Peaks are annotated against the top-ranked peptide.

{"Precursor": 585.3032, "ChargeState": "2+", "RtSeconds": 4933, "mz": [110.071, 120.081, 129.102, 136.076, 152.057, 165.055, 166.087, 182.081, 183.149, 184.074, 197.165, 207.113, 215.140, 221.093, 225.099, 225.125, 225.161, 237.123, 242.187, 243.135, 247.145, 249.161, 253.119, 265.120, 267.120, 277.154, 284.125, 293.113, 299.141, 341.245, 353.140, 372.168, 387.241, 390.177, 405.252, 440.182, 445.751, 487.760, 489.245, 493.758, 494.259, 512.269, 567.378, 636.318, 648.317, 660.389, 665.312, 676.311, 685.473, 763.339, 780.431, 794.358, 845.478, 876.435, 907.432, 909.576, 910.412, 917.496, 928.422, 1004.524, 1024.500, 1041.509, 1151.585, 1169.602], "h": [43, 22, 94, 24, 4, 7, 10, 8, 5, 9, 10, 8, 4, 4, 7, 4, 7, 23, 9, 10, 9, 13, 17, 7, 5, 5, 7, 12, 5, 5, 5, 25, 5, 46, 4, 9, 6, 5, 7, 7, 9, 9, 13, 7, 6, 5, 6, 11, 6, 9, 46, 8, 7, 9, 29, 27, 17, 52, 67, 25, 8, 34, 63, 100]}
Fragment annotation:
166.087  y1 +F
253.119  y2 +S
390.177  y3 +H
489.245  y4 +V
636.318  y5 +F
928.422  y7 +YE
1041.509  y8 +L
242.187  b2 +KL
405.252  b3 +Y
780.431  b6 +EFV
917.496  b7 +H
1004.524  b8 +S
372.168  y3-H2O
910.412  y7-H2O
225.161  b2-NH3
387.241  b3-H2O
493.758  b8-H2O 2+
494.259  b8-NH3 2+
1169.602  precursor
225.099  internal HS
247.145  internal FV
249.161  internal LY-CO
265.120  internal YE-CO
277.154  internal LY
293.113  internal YE
440.182  internal YEF
110.071  immonium H
120.081  immonium F
136.076  immonium Y
Peptide: KLYEFVHSF
P(correct): 0.99
Modified residues: none
Chemical formula: C58H80N12O14
Matched intensity: 60%
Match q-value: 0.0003
Taxon: Homo sapiens
Order not fixed by the main ion series: none

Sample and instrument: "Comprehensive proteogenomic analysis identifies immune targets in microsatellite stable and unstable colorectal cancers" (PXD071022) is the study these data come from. Species of origin: Homo sapiens. Recorded for this sample: material: primary tumor tissue (colon); clinical group: mucinous adenocarcinoma; extract: HLA class I peptides (W6/32 immunoprecipitation). Peptides analyzed as is, no protease digest. The spectra were recorded on Orbitrap Ascend.